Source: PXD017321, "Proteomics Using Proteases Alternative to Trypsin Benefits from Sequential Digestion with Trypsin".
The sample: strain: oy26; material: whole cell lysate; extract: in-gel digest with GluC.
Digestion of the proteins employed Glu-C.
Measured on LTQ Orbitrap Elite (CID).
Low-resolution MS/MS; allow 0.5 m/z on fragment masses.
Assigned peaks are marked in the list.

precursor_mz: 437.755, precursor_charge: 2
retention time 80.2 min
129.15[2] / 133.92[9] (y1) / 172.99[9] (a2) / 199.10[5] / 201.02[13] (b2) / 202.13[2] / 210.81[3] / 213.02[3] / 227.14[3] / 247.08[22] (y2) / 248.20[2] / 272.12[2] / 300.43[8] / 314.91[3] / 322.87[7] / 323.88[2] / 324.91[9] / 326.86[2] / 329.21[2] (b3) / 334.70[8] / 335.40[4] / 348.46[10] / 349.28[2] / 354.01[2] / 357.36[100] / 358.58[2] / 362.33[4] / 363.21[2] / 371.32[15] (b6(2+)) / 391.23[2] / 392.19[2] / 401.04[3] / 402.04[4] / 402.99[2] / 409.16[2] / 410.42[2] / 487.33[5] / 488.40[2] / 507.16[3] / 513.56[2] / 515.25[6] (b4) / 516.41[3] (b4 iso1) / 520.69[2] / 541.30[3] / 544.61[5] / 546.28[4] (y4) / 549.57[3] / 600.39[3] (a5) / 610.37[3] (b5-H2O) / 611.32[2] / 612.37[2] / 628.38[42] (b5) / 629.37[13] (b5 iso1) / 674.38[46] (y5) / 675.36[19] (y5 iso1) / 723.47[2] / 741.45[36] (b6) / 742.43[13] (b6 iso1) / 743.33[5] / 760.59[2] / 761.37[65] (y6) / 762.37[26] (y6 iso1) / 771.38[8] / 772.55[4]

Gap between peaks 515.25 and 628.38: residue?
It works out to 113.13, which fits leucine or isoleucine (L/I) (residue mass 113.08).

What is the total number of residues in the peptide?
It contains 7 residues.

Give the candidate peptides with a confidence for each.
ISKWILD (secure, 99%)

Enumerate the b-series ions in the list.
b2, b3, b4, b5 and b6.

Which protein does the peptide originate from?
Branched-chain-amino-acid aminotransferase, mitochondrial (eca39, O14370), residues 404 to 410.

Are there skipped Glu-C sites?
None were missed.

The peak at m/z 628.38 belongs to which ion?
Ion b5 is the peak at m/z 628.38: the first 5 residues (ISKWI), charge 1+.